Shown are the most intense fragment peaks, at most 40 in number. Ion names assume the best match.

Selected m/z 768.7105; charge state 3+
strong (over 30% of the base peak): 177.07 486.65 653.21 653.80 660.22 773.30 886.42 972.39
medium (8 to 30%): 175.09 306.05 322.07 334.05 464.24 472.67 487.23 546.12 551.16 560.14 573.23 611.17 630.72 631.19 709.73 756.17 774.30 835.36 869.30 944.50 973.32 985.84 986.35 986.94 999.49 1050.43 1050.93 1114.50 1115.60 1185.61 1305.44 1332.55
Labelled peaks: 175.09 y1, 322.07 y2, 573.23 y4, 660.22 y5, 773.30 y6, 886.42 y7, 999.49 y8, 1114.50 y9, 1185.61 y10, 1332.55 y11, 986.35 y16++, 1050.43 y17++, 334.05 b2, 835.36 b6, 972.39 b7, 486.65 b7++, 560.14 b8++, 1305.44 b10, 653.21 b10++, 709.73 b11++, 177.07 a1, 306.05 a2, 774.30 y6 isotope, 973.32 b7 isotope, 1115.60 y9 isotope
Suggested sequence: (+57.02)-FETDREHFADLLLSNHFR - favoured; FE(+57.02)TDREHFADLLLSNHFR - outside chance
Too few site-determining ions to place the modification firmly.
Measured neutral mass: 2303.110 Da

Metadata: The proteins had been digested by trypsin. Method used for fragmentation: HCD. Fragment masses are of low resolution, good to about 0.5 m/z.